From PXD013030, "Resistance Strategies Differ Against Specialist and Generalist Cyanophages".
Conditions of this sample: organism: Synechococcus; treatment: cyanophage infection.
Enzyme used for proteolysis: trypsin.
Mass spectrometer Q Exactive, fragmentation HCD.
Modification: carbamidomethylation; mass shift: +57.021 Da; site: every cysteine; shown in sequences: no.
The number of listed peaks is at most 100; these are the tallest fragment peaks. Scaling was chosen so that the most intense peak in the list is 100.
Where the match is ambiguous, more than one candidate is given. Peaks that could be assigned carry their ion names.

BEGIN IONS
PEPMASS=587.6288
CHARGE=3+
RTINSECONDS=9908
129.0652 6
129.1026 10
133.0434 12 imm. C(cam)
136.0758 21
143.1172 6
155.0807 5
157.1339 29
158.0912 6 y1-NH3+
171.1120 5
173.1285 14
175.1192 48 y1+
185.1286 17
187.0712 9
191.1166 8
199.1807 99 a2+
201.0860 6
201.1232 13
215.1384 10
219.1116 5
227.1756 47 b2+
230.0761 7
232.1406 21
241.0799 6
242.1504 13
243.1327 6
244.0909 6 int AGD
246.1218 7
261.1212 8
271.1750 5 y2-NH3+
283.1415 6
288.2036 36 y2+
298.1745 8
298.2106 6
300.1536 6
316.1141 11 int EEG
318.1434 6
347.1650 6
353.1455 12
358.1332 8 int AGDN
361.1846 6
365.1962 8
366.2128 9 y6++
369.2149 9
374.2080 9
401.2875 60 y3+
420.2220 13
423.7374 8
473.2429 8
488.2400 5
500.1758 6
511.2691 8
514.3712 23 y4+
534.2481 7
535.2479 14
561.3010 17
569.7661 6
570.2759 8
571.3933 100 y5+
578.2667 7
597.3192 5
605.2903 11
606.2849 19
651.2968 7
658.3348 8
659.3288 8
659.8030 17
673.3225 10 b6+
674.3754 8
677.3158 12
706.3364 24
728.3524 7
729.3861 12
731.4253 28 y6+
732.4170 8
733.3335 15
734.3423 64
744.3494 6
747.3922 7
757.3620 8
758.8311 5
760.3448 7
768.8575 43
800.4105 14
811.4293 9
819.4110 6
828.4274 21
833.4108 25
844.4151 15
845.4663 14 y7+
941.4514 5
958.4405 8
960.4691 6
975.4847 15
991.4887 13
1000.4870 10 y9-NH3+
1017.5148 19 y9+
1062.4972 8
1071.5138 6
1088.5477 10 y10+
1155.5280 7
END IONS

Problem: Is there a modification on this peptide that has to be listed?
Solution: None to report.

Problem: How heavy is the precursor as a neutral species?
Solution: Applying (m/z − 1.00728) × 3 yields 1759.865 Da.

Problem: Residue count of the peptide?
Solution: The peptide is 16 residues long.

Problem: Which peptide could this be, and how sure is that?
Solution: LLEEGMAGDNCGLLLR
Assignment confidence: very strong
Competing matches: none

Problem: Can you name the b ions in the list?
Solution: b2 and b6.

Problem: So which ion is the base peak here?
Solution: m/z 571.3933, ion y5+, the last 5 residues (GLLLR), charge 1+.

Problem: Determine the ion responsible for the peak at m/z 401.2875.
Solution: mz=401.2875; ion=y3+; description=the last 3 residues (LLR), charge 1+